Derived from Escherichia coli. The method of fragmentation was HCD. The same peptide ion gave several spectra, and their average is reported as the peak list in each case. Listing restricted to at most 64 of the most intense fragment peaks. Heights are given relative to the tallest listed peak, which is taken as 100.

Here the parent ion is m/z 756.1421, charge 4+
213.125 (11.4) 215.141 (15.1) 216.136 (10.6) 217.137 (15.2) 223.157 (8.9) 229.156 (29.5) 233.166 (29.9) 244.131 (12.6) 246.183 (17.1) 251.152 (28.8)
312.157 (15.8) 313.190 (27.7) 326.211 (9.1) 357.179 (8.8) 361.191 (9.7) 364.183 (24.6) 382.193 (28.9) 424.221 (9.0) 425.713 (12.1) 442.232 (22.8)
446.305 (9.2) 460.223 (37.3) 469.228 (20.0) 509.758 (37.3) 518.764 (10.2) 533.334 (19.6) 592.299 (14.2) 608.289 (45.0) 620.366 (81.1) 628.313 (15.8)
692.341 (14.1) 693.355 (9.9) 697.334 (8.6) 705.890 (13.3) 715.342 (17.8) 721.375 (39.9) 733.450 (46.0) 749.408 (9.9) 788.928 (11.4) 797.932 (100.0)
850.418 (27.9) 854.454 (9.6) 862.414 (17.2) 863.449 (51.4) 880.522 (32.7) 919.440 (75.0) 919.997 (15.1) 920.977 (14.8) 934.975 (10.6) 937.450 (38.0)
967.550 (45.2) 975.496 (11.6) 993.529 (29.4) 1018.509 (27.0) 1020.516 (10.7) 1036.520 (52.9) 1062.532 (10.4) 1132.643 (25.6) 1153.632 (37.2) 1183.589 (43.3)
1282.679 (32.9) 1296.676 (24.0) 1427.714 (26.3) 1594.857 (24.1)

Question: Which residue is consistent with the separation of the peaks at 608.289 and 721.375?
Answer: The gap is 113.086, which matches leucine or isoleucine (L/I), residue mass 113.084.

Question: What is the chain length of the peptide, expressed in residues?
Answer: The peptide has 26 residues.

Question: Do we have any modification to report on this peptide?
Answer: Negative.

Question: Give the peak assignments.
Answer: 246.183: y2, 446.305: y4, 533.334: y5, 620.366: y6, 733.450: y7, 880.522: y8, 967.550: y9, 1153.632: y10, 1282.679: y11, 705.890: y12^2, 749.408: y13^2, 1594.857: y14, 797.932: y14^2, 863.449: y15^2, 919.997: y16^2, 993.529: y17^2, 251.152: b2, 382.193: b3, 608.289: b5, 721.375: b6, 361.191: b6^2, 850.418: b7, 425.713: b7^2, 937.450: b8, 469.228: b8^2, 1036.520: b9, 518.764: b9^2, 1183.589: b10, 592.299: b10^2, 1296.676: b11, 1427.714: b12, 934.975: b16^2, 229.156: y2-NH3, 215.141: y4-NH3^2, 788.928: y14-H2O^2, 854.454: y15-H2O^2, 364.183: b3-H2O, 919.440: b8-H2O, 460.223: b8-H2O^2, 1018.509: b9-H2O, 509.758: b9-H2O^2, 1062.532: b18-H2O^2, 223.157: a2, 216.136: internal-SK, 313.190: internal-PSK, 442.232: internal-PSKE, 628.313: internal-PSKEW, 715.342: internal-PSKEWS

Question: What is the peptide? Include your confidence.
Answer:
* HLMPELESVFLMPSKEWSFISSSLVK, 99%

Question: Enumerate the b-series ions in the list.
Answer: b2, b3, b5, b6, b7, b8, b9, b10, b11, b12 and b16.